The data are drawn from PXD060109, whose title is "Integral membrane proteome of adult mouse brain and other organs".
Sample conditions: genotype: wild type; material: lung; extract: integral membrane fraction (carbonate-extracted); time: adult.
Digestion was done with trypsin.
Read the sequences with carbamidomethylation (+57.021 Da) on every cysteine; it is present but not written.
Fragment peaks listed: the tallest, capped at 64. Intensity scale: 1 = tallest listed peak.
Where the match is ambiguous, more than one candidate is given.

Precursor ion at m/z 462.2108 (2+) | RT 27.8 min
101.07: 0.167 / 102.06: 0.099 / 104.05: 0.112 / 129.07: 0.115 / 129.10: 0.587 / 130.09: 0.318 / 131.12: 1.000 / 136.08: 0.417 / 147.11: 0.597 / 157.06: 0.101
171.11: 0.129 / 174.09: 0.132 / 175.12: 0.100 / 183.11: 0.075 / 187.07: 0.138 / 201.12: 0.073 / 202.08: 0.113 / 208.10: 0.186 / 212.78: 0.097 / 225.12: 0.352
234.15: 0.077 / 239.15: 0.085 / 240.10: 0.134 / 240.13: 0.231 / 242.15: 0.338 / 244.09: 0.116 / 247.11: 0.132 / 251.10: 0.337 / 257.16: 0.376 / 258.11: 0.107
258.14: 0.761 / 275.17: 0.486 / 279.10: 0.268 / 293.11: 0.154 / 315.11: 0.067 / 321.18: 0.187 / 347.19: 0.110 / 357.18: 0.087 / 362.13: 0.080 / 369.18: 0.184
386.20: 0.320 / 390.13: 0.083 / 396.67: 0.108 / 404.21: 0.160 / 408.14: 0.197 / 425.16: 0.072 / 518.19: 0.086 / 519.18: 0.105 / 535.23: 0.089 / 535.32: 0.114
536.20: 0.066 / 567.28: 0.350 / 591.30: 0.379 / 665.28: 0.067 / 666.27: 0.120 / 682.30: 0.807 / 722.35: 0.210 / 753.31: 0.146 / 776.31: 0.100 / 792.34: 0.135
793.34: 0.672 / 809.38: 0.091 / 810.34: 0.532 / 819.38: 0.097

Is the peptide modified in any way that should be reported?
No, none to report.

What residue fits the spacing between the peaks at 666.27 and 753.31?
Peak-to-peak difference 87.04; matches serine (S), residue mass 87.03.

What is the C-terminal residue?
K, lysine.

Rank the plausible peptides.
IGSMDDSAK
Match probability: 0.99
Also possible: none

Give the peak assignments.
258.14 b3 | 147.11 y1 | 129.10 y1-H2O | 810.34 y8 | 130.09 y1-NH3 | 240.13 b3-H2O | 753.31 y7 | 171.11 b2 | 666.27 y6 | 104.05 M immonium | 535.23 y5 | 201.12 y2-NH3

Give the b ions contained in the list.
b2 and b3.

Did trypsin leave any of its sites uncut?
It has none.